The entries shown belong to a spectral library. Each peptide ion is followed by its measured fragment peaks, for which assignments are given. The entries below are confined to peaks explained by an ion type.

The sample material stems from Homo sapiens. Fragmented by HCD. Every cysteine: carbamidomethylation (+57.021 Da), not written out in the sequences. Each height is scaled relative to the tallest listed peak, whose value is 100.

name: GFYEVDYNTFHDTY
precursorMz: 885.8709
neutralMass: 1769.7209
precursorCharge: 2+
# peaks
136.076|100 [imm. Y]
293.113|55 [internal YE]
535.216|31 [y4]
1175.460|27 [y9]
368.161|25 [b3]
177.102|22 [a2]
1274.533|20 [y10]
265.119|19 [y2-H2O]
120.081|19 [imm. F]
497.204|19 [b4]
205.098|15 [b2]
253.094|13 [internal HD]
897.378|11 [y7]
783.324|9 [y6]
469.205|9 [a4]
1404.583|7 [y11 13C]
1403.573|7 [y11]
1158.452|7 [y9-NH3]
517.204|6 [y4-H2O]
392.179|6 [internal YEV]
879.362|5 [y7-H2O]
110.071|5 [imm. H]
1157.457|4 [y9-H2O]
501.210|4 [internal TFHD]
596.272|3 [b5]
507.207|3 [internal YEVD]
Est. probability: 0.99